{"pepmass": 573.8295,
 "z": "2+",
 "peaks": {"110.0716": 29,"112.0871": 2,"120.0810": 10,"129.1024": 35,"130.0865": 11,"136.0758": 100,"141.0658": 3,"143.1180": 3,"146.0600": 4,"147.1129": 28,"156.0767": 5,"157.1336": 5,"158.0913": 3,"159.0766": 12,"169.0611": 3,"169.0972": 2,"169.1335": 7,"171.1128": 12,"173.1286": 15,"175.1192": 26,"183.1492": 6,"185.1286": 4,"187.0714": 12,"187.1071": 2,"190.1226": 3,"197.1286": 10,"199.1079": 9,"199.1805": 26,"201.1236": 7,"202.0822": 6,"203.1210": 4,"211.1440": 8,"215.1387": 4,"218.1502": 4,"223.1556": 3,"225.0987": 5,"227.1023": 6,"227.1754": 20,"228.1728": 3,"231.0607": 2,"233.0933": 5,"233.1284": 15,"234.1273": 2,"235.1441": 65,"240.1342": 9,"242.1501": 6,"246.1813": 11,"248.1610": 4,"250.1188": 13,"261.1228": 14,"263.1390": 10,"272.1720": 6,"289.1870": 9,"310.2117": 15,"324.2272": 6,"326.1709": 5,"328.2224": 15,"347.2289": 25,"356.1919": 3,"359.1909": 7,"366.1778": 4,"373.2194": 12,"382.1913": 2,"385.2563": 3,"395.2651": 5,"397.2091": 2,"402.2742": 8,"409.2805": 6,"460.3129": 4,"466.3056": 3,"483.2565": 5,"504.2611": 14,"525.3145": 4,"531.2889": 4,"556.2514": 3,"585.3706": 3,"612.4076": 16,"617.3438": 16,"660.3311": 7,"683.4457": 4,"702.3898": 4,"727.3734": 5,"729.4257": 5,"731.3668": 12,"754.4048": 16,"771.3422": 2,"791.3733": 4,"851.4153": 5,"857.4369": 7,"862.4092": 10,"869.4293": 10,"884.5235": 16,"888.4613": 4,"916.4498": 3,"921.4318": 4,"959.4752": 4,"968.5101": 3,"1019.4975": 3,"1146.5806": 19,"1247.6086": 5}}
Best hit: YVSNAPIIAAK
Chance of being right: 0.99
Mods: none | Formula: C53H87N13O15 | Calculated mass: 1145.6445 Da | Precursor error: -0.0 ppm | Backbone bonds with an ion: 7 of 10 | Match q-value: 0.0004 | Specificity: one end was not made by the enzyme
Fragment assignments:
y1-H2O 129.1024
y1-NH3 130.0865
immonium Y 136.0758
y1 147.1129
y2-NH3 201.1236
y2 218.1502
a2 235.1441
b2 263.1390
y3 289.1870
int(PII) 324.2272
int(APII) 395.2651
y4 402.2742
int(PIIAA) 466.3056
y6 612.4076
y7 683.4457
b7-H2O 727.3734
y9 884.5235

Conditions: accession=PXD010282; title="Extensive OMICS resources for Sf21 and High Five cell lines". Species in the dataset: Spodoptera frugiperda and Trichoplusia ni. The sample: strain: Sf21; material: cells; extract: tryptic peptides, high pH reversed-phase prefractionated; method: MaxQuant Andromeda peak list, HCD FTMS. Proteins were cut into peptides with trypsin. Fragments with a clear isotope pattern were recalculated as singly charged ions.